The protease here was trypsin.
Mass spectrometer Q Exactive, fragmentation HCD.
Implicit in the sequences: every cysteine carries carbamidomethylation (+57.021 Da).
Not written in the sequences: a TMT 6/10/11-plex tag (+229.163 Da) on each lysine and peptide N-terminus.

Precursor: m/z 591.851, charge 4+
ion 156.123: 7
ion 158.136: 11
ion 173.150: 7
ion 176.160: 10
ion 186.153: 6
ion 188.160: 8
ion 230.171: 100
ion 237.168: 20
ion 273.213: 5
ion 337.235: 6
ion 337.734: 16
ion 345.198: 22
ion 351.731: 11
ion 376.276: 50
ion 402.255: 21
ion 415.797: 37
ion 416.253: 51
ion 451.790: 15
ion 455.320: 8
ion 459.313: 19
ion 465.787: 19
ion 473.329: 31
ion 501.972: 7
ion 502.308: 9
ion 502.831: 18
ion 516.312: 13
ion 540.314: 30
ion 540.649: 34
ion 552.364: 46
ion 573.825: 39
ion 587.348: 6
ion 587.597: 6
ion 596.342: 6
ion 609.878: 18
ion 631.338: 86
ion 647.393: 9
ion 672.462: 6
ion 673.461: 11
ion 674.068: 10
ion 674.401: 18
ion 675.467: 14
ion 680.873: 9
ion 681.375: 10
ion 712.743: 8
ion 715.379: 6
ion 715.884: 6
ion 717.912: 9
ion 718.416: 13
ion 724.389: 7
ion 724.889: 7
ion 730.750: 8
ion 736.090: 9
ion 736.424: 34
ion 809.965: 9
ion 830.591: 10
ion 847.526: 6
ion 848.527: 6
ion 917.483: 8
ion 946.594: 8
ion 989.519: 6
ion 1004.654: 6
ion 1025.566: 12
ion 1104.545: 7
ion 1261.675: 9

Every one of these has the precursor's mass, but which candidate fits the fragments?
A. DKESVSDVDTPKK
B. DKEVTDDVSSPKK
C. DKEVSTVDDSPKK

Selected: B, DKEVTDDVSSPKK.

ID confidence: 0.98
Fragment ions: intact tag (230.171) | b1 (345.198) | b2++ (351.731) | y1 (376.276) | y3++ (415.797) | b3++ (416.253) | int(PK) (455.320) | y4++ (459.313) | b4++ (465.787) | y5++ (502.831) | b5++ (516.312) | y6++ (552.364) | b6++ (573.825) | precursor-H2O++++ (587.348) | precursor-NH3++++ (587.597) | y7++ (609.878) | b7++ (631.338) | y12+++ (674.068) | y12+++ isotope (674.401) | b8++ (680.873) | b8++ isotope (681.375) | b9-H2O++ (715.379) | b9-H2O++ isotope (715.884) | y9++ (717.912) | y9++ isotope (718.416) | b9++ (724.389) | b9++ isotope (724.889) | y3 (830.591) | y5 (1004.654) | b7 (1261.675)